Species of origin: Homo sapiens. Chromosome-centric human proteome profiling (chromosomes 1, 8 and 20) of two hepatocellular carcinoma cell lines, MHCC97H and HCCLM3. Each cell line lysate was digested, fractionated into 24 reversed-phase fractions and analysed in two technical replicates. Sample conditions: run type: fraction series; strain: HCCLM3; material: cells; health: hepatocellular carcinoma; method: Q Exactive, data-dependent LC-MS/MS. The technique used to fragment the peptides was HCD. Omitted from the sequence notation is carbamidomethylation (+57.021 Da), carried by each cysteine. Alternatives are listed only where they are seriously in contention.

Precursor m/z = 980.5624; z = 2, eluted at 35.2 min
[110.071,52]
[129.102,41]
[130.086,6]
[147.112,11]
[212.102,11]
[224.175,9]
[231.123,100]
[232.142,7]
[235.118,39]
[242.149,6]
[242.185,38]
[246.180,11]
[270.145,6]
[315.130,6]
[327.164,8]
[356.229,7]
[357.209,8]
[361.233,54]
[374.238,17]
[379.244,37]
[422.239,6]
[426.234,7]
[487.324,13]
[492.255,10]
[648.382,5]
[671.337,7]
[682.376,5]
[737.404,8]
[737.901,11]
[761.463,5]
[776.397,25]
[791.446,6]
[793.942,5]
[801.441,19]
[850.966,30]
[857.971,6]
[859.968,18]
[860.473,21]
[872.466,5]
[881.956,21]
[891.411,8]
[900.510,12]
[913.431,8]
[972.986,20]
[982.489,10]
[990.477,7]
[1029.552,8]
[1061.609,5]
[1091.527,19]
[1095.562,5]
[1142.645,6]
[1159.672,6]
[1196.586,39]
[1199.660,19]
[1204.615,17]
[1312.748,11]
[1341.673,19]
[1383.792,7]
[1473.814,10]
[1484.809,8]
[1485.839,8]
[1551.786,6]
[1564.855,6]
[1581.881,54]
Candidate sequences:
* IKHPTALGLEVGQEIQVK, probability 0.99
Chemical formula: C88H150N24O26 | Monoisotopic mass: 1959.1153 Da | Precursor mass error: -2.6 ppm | Intensity explained: 62% | Protein: Polyribonucleotide nucleotidyltransferase 1, mitochondrial (PNPT1, Q8TCS8) | Position in protein: 717-734 | Taxon: Homo sapiens | Neutral mass: 1959.110 Da
Fragment ions:
* 110.071 = immonium H
* 129.102 = y1-H2O
* 130.086 = y1-NH3
* 147.112 = y1
* 224.175 = b2-H2O
* 235.118 = internal HP
* 242.149 = internal IQ
* 242.185 = b2
* 246.180 = y2
* 270.145 = internal PTA
* 315.130 = internal GQE
* 356.229 = y3-H2O
* 357.209 = y3-NH3
* 361.233 = b3-H2O
* 374.238 = y3
* 379.244 = b3
* 487.324 = y4
* 648.382 = b6
* 737.404 = b14++
* 737.901 = b14++ iso1
* 761.463 = b7
* 791.446 = y15++
* 793.942 = b15++
* 801.441 = y7
* 850.966 = y16-H2O++
* 857.971 = b16++
* 859.968 = y16++
* 860.473 = y16++ iso1
* 900.510 = y8
* 1029.552 = y9
* 1142.645 = y10
* 1159.672 = b11
* 1199.660 = y11
* 1312.748 = y12
* 1383.792 = y13
* 1473.814 = b14
* 1484.809 = y14
* 1564.855 = y15-NH3
* 1581.881 = y15